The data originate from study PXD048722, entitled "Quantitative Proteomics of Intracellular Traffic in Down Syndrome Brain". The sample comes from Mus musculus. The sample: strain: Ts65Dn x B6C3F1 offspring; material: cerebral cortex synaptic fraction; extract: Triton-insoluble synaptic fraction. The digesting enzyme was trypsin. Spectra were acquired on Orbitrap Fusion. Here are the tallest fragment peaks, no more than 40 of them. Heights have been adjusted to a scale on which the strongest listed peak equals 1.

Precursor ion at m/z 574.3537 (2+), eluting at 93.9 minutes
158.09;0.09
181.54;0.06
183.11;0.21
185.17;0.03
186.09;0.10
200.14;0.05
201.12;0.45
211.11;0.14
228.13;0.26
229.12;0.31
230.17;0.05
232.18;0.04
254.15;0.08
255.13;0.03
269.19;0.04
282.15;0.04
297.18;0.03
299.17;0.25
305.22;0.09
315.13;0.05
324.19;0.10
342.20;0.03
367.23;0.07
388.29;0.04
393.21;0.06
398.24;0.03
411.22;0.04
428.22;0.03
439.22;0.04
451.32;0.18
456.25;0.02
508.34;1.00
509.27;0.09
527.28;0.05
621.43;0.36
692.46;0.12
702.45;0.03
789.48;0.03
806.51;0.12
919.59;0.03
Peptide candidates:
#1 EVLNALGK[TMTpro], probability 0.99
Modified residues: a TMTpro tag on K8 | Elemental formula: C45[13C]7H91N11[15N]2O15 | Calculated monoisotopic mass: 1146.6933 Da | Matched intensity: 81% | Bond coverage: 6 of 7 | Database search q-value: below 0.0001 | From protein: Amine oxidase [flavin-containing] A (Maoa, Q64133) | Species: Mus musculus | Order taken from the database: E1-V2
Fragment ions:
ion	m/z
y2	508.34
a2	201.12
y3	621.43
b2	229.12
internal LN	228.13
internal LNA	299.17
y1	451.32
b2-H2O	211.11
y5	806.51
y4	692.46
b3-H2O	324.19
internal NA	186.09
b5-H2O	509.27
internal NA-CO	158.09
tag ion	305.22
internal LN-CO	200.14
b5	527.28
b4-NH3	439.22
y5-NH3	789.48
b3	342.20
y6	919.59
internal VLNA	398.24
b4	456.25